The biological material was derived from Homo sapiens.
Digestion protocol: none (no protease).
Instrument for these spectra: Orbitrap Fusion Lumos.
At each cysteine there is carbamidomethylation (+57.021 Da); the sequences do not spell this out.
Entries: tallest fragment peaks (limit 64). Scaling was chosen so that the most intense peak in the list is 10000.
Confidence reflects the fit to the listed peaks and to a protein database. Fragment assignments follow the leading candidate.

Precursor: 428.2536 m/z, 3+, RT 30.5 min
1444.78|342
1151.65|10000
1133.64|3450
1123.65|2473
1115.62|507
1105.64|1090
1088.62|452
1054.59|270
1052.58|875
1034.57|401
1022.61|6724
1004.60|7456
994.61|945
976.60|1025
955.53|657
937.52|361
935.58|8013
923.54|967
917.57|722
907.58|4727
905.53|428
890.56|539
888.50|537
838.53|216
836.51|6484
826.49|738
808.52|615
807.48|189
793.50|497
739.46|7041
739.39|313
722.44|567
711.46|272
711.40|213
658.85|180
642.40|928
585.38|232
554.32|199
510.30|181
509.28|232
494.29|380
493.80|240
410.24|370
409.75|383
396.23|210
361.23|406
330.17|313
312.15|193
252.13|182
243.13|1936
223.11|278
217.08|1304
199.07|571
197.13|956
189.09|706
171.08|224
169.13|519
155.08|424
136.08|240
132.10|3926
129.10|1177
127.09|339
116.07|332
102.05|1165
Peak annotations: y1+ +L = 132.10, b5+ = 585.38, b6+ +G = 642.40, b7+ +P = 739.46, b8+ +P = 836.51, b9+ +V = 935.58, b10+ +S = 1022.61, b11+ +E = 1151.65, y2-H2O+ = 243.13, y3-H2O+ = 330.17, b7-NH3+ = 722.44, b7-H2O++ = 361.23, b8-H2O++ = 409.75, b8-NH3++ = 410.24, b9-H2O+ = 917.57, b10-H2O+ = 1004.60, b11-H2O+ = 1133.64, a7+ = 711.46, a9+ = 907.58, a10+ = 994.61, a11+ = 1123.65, GP-CO internal = 127.09, GP internal = 155.08, PV-CO internal = 169.13, SE-CO internal = 189.09, PV internal = 197.13, SE-H2O internal = 199.07, SE internal = 217.08, GPP internal = 252.13, imm E = 102.05
Hits:
- KRKATGPPVSEL	near certain, 99%
Theoretical neutral mass: 1281.7405 Da | Error: -1.2 ppm | Matched intensity: 83% | Cleavages seen: 7 of 11 | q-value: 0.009 | From protein: Histone H1.5 (H1-5, P16401) | Species: Homo sapiens | Order taken from the database: K1-T5